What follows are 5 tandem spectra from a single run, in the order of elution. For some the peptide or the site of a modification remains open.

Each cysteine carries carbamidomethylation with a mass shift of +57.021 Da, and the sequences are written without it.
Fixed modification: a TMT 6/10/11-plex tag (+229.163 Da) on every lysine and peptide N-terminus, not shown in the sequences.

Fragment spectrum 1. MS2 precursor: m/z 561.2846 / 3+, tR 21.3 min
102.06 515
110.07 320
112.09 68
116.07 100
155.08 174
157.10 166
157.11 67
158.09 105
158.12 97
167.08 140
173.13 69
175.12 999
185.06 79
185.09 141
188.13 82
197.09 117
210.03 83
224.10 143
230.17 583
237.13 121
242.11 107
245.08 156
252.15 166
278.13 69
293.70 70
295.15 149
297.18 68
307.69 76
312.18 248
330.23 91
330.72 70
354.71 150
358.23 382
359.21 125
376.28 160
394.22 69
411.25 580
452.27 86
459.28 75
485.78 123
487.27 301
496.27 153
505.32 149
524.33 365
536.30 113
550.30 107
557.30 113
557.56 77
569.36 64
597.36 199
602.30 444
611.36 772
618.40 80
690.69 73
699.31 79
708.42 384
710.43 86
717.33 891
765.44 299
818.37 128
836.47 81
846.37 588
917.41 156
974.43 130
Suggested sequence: QEDDEAGPSIVHR
Estimated confidence: 75%
Competing matches: other 25%
Identified fragments: 102.06 -> immonium E; 110.07 -> immonium H; 112.09 -> immonium R-NH3; 155.08 -> int(GP); 157.10 -> int(PS-CO); 157.11 -> y1-H2O; 158.09 -> y1-NH3; 167.08 -> int(PS-H2O); 175.12 -> y1; 185.09 -> int(PS); 224.10 -> int(GPS-H2O); 230.17 -> cleaved tag; 237.13 -> int(VH); 242.11 -> int(GPS); 245.08 -> int(ED); 295.15 -> y2-NH3; 297.18 -> y5-H2O 2+; 312.18 -> y2; 330.23 -> a1; 354.71 -> y6 2+; 358.23 -> b1; 394.22 -> y3-NH3; 411.25 -> y3; 459.28 -> a2; 487.27 -> b2; 524.33 -> y4; 602.30 -> b3; 611.36 -> y5; 699.31 -> b4-H2O; 708.42 -> y6; 717.33 -> b4; 765.44 -> y7; 818.37 -> a5; 836.47 -> y8; 846.37 -> b5; 917.41 -> b6; 974.43 -> b7

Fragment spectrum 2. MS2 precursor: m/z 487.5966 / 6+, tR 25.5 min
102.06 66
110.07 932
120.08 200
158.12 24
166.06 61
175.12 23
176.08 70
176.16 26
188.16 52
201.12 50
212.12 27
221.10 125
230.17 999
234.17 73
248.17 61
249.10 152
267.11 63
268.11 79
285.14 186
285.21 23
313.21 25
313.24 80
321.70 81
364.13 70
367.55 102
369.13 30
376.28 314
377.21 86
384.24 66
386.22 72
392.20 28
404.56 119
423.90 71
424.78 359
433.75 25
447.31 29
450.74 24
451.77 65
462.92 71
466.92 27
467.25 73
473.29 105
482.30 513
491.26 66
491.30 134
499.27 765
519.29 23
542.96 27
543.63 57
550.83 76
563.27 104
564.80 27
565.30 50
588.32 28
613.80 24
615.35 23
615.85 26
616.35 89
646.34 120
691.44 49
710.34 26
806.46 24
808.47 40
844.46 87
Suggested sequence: M(ox)ADFHKEELDEHDKDK at M+1
Estimated confidence: 99%
Cleavages seen: 9 of 15
Protein's organism: Mus musculus
Identified fragments: 102.06 -> immonium E; 110.07 -> immonium H; 120.08 -> immonium F; 230.17 -> cleaved tag; 367.55 -> y5 3+; 376.28 -> y1; 377.21 -> b1; 384.24 -> b2-CH4SO; 424.78 -> y3 2+; 473.29 -> y2-H2O; 482.30 -> y4 2+; 491.30 -> y2; 499.27 -> b3-CH4SO; 550.83 -> y5 2+; 563.27 -> b3; 588.32 -> int(DKD); 615.35 -> y6 2+; 615.85 -> y6 2+ 13C; 616.35 -> int(KEE); 646.34 -> b4-CH4SO; 710.34 -> b4

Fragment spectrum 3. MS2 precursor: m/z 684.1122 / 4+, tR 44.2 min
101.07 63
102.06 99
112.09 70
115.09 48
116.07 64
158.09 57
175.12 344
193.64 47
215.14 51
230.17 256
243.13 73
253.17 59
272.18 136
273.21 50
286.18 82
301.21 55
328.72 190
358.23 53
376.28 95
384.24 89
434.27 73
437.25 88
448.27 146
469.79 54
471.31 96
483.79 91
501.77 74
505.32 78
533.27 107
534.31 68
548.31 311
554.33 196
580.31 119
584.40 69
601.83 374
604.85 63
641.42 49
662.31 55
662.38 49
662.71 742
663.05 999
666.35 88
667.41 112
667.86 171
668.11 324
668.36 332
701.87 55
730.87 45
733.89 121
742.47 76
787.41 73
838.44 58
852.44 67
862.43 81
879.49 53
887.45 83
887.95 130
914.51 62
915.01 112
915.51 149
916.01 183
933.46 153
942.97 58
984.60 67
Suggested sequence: RANLM(ox)QAEIEELRASLEQTER at M+1
Estimated confidence: 99%
Cleavages seen: 12 of 20
Protein's organism: Mus musculus
Identified fragments: 101.07 -> immonium Q; 102.06 -> immonium E; 112.09 -> immonium R-NH3; 158.09 -> y1-NH3; 175.12 -> y1; 193.64 -> b1 2+; 230.17 -> cleaved tag; 286.18 -> b3 2+; 533.27 -> y4; 554.33 -> b3-NH3; 580.31 -> b8 2+; 601.83 -> y10 2+; 662.31 -> y5; 666.35 -> y11 2+; 667.41 -> b4-NH3; 667.86 -> precursor-CH4SO 4+; 668.11 -> precursor-CH4SO 4+ 13C; 668.36 -> precursor-CH4SO 4+ 13C2; 730.87 -> y12 2+; 787.41 -> y13 2+; 862.43 -> y7; 887.45 -> y15 2+; 887.95 -> y15 2+ 13C; 933.46 -> y8; 942.97 -> y16-NH3 2+

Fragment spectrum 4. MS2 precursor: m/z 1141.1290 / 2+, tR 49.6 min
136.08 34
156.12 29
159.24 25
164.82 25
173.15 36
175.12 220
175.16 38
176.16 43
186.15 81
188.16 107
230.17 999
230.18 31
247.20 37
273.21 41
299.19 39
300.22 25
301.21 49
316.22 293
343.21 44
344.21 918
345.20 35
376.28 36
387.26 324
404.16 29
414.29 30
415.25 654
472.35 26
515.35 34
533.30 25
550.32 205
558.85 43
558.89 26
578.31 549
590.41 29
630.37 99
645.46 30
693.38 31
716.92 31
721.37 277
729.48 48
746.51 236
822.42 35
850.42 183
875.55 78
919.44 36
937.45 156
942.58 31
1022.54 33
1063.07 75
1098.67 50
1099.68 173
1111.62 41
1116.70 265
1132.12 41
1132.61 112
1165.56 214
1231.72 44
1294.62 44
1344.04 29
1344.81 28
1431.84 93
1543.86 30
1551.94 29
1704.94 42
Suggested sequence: NAYE(me)ESLDQLETLKR
Estimated confidence: 90%
Precursor error: +2.9 ppm
Cleavages seen: 12 of 14
Identified fragments: 136.08 -> immonium Y; 175.12 -> y1; 230.17 -> cleaved tag; 316.22 -> a1; 344.21 -> b1; 387.26 -> a2; 415.25 -> b2; 515.35 -> y2-NH3; 550.32 -> a3; 558.85 -> y7 2+; 578.31 -> b3; 645.46 -> y3; 693.38 -> a4; 721.37 -> b4; 729.48 -> y4-NH3; 746.51 -> y4; 822.42 -> a5; 850.42 -> b5; 875.55 -> y5; 919.44 -> b6-H2O; 937.45 -> b6; 1099.68 -> y7-NH3; 1116.70 -> y7; 1132.12 -> precursor-H2O 2+; 1132.61 -> precursor-NH3 2+; 1165.56 -> b8; 1231.72 -> y8; 1344.81 -> y9; 1431.84 -> y10; 1543.86 -> y11-NH3

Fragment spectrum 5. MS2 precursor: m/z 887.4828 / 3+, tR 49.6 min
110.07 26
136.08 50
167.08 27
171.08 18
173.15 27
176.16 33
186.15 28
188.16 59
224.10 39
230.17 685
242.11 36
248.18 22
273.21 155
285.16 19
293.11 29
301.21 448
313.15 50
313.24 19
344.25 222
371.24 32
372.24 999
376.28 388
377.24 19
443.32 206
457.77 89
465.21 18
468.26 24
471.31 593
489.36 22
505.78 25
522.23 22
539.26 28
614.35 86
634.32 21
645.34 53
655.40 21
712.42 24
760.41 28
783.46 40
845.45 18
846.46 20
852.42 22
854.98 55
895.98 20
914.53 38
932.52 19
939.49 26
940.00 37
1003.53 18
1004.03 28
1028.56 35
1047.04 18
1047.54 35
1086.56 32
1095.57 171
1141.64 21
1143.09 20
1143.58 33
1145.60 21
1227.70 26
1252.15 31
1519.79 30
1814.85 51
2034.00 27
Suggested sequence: AAVPSGASTGIYEALELRD(-h2o)GDK
Estimated confidence: 45%
Competing matches: AAVPSGASTGIYEALELRDGD(-h2o)K 45%
The peaks do not settle the modification site.
Identified fragments (first sequence): 136.08 -> immonium Y; 224.10 -> int(PSG-H2O); 230.17 -> cleaved tag; 242.11 -> int(PSG); 273.21 -> a1; 293.11 -> int(YE); 301.21 -> b1; 313.15 -> int(PSGA); 344.25 -> a2; 372.24 -> b2; 376.28 -> y1; 443.32 -> a3; 457.77 -> y6 2+; 471.31 -> b3; 614.35 -> y9 2+; 645.34 -> y4; 655.40 -> b5; 712.42 -> b6; 760.41 -> y11 2+; 783.46 -> b7; 845.45 -> y13 2+; 895.98 -> y14 2+; 914.53 -> y6; 939.49 -> y15 2+; 940.00 -> y15 2+ 13C; 1003.53 -> y17 2+; 1004.03 -> y17 2+ 13C; 1028.56 -> b10; 1047.04 -> y18 2+; 1047.54 -> y18 2+ 13C; 1086.56 -> y19-H2O 2+; 1095.57 -> y19 2+; 1141.64 -> b11; 1143.09 -> b21 2+; 1143.58 -> b21 2+ 13C; 1227.70 -> y9; 1519.79 -> y11

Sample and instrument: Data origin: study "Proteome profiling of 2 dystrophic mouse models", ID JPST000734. Species: Mus musculus. Sample conditions: strain: C57BL/6 background; material: tibialis anterior muscle; health: mixed: healthy and Duchenne muscular dystrophy models; time: 80 weeks of age; multiplexed genotypes: wild type, mdx, mdx52 (3 mice each); fraction: IEF fraction 64. The protease here was trypsin. The fragmentation method was HCD, and the measurements were made on Q Exactive.